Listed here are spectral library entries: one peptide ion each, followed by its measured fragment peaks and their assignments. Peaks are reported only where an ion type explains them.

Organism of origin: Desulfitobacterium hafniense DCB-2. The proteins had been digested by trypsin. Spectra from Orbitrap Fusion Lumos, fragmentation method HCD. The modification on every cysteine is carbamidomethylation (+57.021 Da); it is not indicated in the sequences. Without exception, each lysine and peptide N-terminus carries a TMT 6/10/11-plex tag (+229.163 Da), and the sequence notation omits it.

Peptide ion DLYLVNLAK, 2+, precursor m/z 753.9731
1162.745 = 124 y8
1131.665 = 102 b8
1060.629 = 211 b7
1049.660 = 195 y7
1032.632 = 78 y7-NH3
947.544 = 458 b6
919.548 = 48 a6
886.596 = 263 y6
833.501 = 449 b5
805.505 = 56 a5
773.511 = 361 y5
745.458 = 110 parent-NH3^2
744.966 = 44 parent-H2O^2
734.432 = 900 b4
706.437 = 155 a4
674.443 = 512 y4
657.417 = 59 y4-NH3
621.347 = 999 b3
593.352 = 274 a3
560.399 = 191 y3
543.373 = 66 y3-NH3
458.283 = 607 b2
447.315 = 343 y2
430.288 = 253 a2
376.278 = 356 y1
345.199 = 769 b1
327.204 = 63 int LVN
277.156 = 89 int LY
249.161 = 43 int LY-CO
230.171 = 924 intact tag
214.119 = 30 int VN
136.076 = 29 immonium Y
ID confidence: confident

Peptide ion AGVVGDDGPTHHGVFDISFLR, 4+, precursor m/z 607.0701
1327.693 = 30 y11
1190.635 = 252 y10
1098.565 = 27 b10
1053.576 = 335 y9
996.554 = 49 y8
935.450 = 56 y17^2
926.446 = 24 y17-H2O^2
900.466 = 46 b8
897.486 = 169 y7
895.939 = 34 b16^2
849.426 = 33 y15^2
843.444 = 98 b7
791.913 = 70 y14^2
763.402 = 26 y13^2
750.417 = 152 y6
728.417 = 89 b6
715.358 = 53 b13^2
706.352 = 21 b13-H2O^2
664.351 = 31 y11^2
635.390 = 307 y5
613.390 = 81 b5
595.821 = 57 y10^2
556.368 = 166 b4
530.249 = 35 int PTHHG
528.373 = 35 a4
522.306 = 298 y4
457.299 = 999 b3
435.273 = 73 y3
429.304 = 380 a3
418.247 = 23 y3-NH3
358.231 = 426 b2
330.235 = 33 a2
301.209 = 70 b1
294.157 = 24 int HGV
288.204 = 45 y2
288.084 = 44 int GDD
275.126 = 48 int HH
273.213 = 25 a1
272.125 = 25 int VGD
271.178 = 65 y2-NH3
263.104 = 28 int FD
235.109 = 38 int SF
230.171 = 56 intact tag
207.114 = 40 int SF-CO
201.124 = 34 int IS
195.088 = 51 int HG
175.120 = 137 y1
173.056 = 55 int GD
158.093 = 24 y1-NH3
145.061 = 22 int GD-CO
120.081 = 133 immonium F
110.072 = 175 immonium H
ID confidence: confident

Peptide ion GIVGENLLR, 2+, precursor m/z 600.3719
1025.619 = 49 b8
912.542 = 302 b7
884.547 = 143 a7
799.457 = 999 b6
771.462 = 135 a6
701.399 = 165 y6
685.413 = 540 b5
684.372 = 27 y6-NH3
657.418 = 152 a5
644.377 = 26 y5
591.368 = 45 parent-H2O^2
556.370 = 253 b4
515.334 = 260 y4
499.348 = 347 b3
498.307 = 95 y4-NH3
471.353 = 59 a3
414.201 = 62 int GENL
401.289 = 57 y3
400.279 = 385 b2
400.186 = 42 int VGEN
384.263 = 39 y3-NH3
372.284 = 259 a2
341.221 = 29 int NLL
301.116 = 101 int GEN
288.205 = 74 y2
287.194 = 276 b1
286.142 = 26 int VGE
283.106 = 23 int GEN-H2O
271.178 = 147 y2-NH3
259.199 = 71 a1
244.095 = 35 int EN
230.172 = 280 intact tag
228.136 = 43 int NL
227.177 = 22 int LL
226.084 = 24 int EN-H2O
200.141 = 51 int NL-CO
199.182 = 35 int LL-CO
187.073 = 72 int GE
175.120 = 713 y1
158.094 = 123 y1-NH3
157.109 = 22 y1-H2O
112.088 = 28 immonium R-NH3
102.056 = 27 immonium E
ID confidence: confident

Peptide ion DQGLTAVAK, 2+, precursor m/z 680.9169
1016.634 = 260 y8
999.607 = 122 y8-NH3
998.625 = 32 y8-H2O
985.555 = 299 b8
914.518 = 650 b7
888.575 = 299 y7
886.524 = 101 a7
831.554 = 107 y6
815.449 = 814 b6
798.430 = 30 b6-NH3
797.439 = 199 b6-H2O
787.455 = 146 a6
744.412 = 494 b5
726.401 = 172 b5-H2O
718.469 = 422 y5
716.417 = 110 a5
700.459 = 39 y5-H2O
672.404 = 115 parent-NH3^2
671.912 = 101 parent-H2O^2
643.364 = 491 b4
617.421 = 354 y4
615.369 = 469 a4
546.384 = 353 y3
530.280 = 548 b3
502.284 = 75 a3
473.258 = 370 b2
447.315 = 638 y2
445.263 = 226 a2
376.277 = 572 y1
345.199 = 774 b1
343.199 = 34 int GLTA
299.173 = 30 int QGL
272.161 = 35 int GLT
254.151 = 47 int GLT-H2O
230.171 = 999 intact tag
ID confidence: confident